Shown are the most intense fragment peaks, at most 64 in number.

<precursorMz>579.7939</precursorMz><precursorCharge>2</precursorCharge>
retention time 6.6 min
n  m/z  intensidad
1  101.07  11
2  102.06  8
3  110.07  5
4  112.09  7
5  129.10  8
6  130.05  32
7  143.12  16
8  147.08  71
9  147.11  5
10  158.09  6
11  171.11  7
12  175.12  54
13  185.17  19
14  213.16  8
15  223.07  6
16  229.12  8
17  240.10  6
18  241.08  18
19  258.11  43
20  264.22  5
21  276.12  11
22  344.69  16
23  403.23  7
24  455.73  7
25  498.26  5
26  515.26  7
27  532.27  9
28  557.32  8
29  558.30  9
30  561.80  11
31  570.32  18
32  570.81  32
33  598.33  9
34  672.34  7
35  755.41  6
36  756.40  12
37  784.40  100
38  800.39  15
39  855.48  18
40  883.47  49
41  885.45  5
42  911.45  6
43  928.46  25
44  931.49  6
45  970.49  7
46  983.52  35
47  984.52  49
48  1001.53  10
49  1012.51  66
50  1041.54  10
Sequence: AVERAAGEVEQ
Assignment confidence: 0.99
Formula: C47H79N15O19
Theoretical neutral mass: 1157.5677 Da
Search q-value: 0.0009
Precursor neutral mass: 1157.573 Da
Fragment ions: immonium Q at 101.07; immonium E at 102.06; immonium R-17 at 112.09; y1-17 at 130.05; a2 at 143.12; y1 at 147.08; b2 at 171.11; internal-VE at 229.12; y2-18 at 258.11; y2 at 276.12; b6 at 598.33; a8 at 756.40; b8 at 784.40; a9 at 855.48; b9 at 883.47; a10 at 984.52; b10 at 1012.51

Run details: The sample is from Acididesulfobacillus acetoxydans. Sample conditions: strain: DSM 29876; material: cells; medium: anoxic basal medium with glycerol and yeast extract; time: mid-exponential phase; treatment: nitrate as electron acceptor (20 mM nitrate). The enzyme used for digestion was trypsin. Instrument and fragmentation method: Orbitrap Exploris 480, HCD.